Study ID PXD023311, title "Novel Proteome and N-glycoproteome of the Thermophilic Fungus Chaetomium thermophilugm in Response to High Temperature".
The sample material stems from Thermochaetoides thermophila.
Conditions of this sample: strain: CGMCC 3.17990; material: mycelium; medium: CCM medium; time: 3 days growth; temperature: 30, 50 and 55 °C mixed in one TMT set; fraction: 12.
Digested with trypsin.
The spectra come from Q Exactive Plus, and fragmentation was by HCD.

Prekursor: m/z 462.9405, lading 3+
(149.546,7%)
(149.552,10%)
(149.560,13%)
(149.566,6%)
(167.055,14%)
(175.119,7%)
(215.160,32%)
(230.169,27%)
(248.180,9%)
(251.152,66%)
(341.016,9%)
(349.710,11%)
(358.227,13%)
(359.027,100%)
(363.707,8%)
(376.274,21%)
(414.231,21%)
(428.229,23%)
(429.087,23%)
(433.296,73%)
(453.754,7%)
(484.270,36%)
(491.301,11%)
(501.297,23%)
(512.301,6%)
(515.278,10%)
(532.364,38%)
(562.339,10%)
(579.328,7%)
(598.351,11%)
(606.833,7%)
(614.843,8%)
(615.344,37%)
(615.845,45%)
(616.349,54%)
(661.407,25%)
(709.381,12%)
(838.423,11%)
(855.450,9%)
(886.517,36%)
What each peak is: 376.274 -> y1+ | 433.296 -> y2+ | 532.364 -> y3+ | 661.407 -> y4+ | 886.517 -> y6+ | 501.297 -> b2+ | 251.152 -> b2++ | 598.351 -> b3+ | 363.707 -> b4++ | 855.450 -> b5+ | 428.229 -> b5++ | 484.270 -> b2-NH3+ | 709.381 -> b4-NH3+ | 838.423 -> b5-NH3+ | 230.169 -> cleaved tag
Putative peptide: [TMT6plex]-RDPQEVGK[TMT6plex]
Conf.: very high, 99%
Mods: a TMT 6/10/11-plex tag on the N-terminus and a TMT 6/10/11-plex tag on K8 | Formula: C54[13C]8H105N15[15N]2O18 | Precursor mass error: -2.6 ppm | Backbone bonds with an ion: 6 of 7 | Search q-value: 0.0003 | Protein match: Nucleoporin NUP120 (NUP120, G0S0E7) | Organism: Chaetomium thermophilum | Order not shown by the fragments: R1-D2